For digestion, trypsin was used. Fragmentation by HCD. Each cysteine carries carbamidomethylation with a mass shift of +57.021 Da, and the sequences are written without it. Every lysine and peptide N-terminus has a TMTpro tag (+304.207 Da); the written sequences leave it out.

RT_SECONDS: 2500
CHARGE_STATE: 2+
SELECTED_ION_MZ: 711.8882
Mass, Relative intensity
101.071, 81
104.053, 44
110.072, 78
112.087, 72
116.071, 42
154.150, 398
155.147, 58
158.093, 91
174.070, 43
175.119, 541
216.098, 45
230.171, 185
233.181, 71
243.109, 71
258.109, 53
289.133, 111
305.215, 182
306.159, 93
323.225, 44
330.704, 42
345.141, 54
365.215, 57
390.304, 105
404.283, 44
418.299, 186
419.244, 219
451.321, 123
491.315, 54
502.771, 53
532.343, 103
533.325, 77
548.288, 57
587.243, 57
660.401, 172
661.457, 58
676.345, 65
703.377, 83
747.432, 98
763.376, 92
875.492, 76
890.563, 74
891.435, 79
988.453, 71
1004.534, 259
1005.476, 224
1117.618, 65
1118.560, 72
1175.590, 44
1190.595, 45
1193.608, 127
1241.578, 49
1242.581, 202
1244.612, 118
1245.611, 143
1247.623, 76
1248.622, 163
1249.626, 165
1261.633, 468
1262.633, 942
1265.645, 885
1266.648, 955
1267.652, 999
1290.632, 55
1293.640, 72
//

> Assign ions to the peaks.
[(175.119, "y1+"), (1004.534, "b6+"), (1005.476, "y8+"), (419.244, "y3+"), (418.299, "b1+"), (305.215, "cleaved tag"), (660.401, "b3+"), (289.133, "y2-NH3+"), (390.304, "a1+"), (532.343, "b2+"), (747.432, "b4+"), (306.159, "y2+"), (763.376, "y6+"), (158.093, "y1-NH3+"), (703.377, "p-NH3++"), (101.071, "imm. Q"), (891.435, "y7+"), (875.492, "b5+"), (112.087, "imm. R-NH3"), (988.453, "y8-NH3+"), (676.345, "y5+"), (1117.618, "b7+"), (548.288, "y4+"), (345.141, "internal SQE"), (104.053, "imm. M")]

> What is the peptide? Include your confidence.
LNQSQEIMR
Estimated probability: 0.99
Also possible: none close

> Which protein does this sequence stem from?
V-type proton ATPase 116 kDa subunit a 2 (ATP6V0A2, Q9Y487, Homo sapiens), residues 437 to 445.

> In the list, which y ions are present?
y1, y2, y3, y4, y5, y6, y7 and y8.

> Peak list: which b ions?
b1, b2, b3, b4, b5, b6 and b7.

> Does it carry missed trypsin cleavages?
No.